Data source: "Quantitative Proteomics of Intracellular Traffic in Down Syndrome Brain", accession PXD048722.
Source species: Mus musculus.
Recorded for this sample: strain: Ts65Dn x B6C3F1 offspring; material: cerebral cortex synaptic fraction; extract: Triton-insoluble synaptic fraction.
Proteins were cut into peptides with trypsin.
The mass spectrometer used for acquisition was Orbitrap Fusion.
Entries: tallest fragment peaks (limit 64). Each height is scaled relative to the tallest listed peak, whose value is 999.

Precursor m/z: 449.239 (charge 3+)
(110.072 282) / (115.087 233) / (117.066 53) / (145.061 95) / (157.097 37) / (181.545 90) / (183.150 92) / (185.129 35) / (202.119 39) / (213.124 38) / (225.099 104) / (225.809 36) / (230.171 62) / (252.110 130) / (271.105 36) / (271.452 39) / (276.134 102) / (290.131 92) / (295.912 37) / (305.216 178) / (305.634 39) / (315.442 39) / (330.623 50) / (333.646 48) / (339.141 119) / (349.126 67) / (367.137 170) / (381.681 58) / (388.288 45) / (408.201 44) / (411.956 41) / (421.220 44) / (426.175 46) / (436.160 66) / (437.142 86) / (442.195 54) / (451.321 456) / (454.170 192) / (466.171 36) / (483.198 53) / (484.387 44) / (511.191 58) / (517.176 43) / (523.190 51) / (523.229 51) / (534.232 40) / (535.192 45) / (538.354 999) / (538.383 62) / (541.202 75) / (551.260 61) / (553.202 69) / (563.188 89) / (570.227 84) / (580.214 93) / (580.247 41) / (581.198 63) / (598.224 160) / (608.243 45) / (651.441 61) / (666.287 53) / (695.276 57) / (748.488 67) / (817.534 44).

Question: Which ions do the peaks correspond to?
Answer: y2 (538.354) | y1 (451.321) | imm(H) (110.072) | SDNH internal (454.170) | whole tag (305.216) | DNH internal (367.137) | b6 (598.224) | NH internal (252.110) | NHS internal (339.141) | HS internal (225.099) | b2 (145.061) | b6-H2O (580.214) | a6 (570.227) | y4 (748.488) | b6-NH3 (581.198) | y3 (651.441) | b5 (511.191) | b7 (695.276) | a2 (117.066) | a5 (483.198)

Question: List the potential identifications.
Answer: GSDNHSPISK(+304.21)
How sure: very high

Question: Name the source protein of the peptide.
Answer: Contactin-1 (Cntn1, P12960), residues 629 to 638.